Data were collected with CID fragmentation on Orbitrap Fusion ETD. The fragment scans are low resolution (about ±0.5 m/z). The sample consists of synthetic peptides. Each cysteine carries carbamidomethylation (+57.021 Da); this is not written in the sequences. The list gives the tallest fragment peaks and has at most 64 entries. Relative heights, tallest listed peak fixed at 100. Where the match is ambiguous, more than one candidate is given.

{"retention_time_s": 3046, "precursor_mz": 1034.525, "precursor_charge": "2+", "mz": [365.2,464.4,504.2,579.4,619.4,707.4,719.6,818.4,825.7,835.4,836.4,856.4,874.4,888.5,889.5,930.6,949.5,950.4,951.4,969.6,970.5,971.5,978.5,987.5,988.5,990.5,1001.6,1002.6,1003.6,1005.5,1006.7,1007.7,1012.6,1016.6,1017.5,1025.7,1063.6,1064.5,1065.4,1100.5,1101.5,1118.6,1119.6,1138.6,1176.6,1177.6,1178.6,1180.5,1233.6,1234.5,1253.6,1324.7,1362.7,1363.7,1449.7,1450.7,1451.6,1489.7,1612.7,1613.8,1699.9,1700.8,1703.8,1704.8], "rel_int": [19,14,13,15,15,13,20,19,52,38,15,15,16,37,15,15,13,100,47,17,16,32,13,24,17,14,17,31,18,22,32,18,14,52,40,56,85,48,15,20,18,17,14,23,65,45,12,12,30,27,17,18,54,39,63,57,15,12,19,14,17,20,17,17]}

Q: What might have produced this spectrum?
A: PSIASYSWLLDQQDVAFK - 0.99

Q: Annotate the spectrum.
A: [(365.2, "y3+"), (464.4, "y4+"), (579.4, "y5+"), (707.4, "y6+"), (835.4, "y7+"), (950.4, "y8+"), (1063.6, "y9+"), (1176.6, "y10+"), (1362.7, "y11+"), (1449.7, "y12+"), (1612.7, "y13+"), (1699.9, "y14+"), (619.4, "b6+"), (1005.5, "b9+"), (1118.6, "b10+"), (1233.6, "b11+"), (1489.7, "b13+"), (1703.8, "b15+"), (818.4, "y7-NH3+"), (874.4, "b8-H2O+"), (987.5, "b9-H2O+"), (1100.5, "b10-H2O+"), (1025.7, "precursor-H2O++"), (836.4, "y7+ iso1"), (951.4, "y8+ iso1"), (988.5, "b9-H2O+ iso1"), (1064.5, "y9+ iso1"), (1101.5, "b10-H2O+ iso1"), (1119.6, "b10+ iso1"), (1177.6, "y10+ iso1"), (1234.5, "b11+ iso1"), (1363.7, "y11+ iso1"), (1450.7, "y12+ iso1"), (1613.8, "y13+ iso1"), (1700.8, "y14+ iso1"), (1704.8, "b15+ iso1")]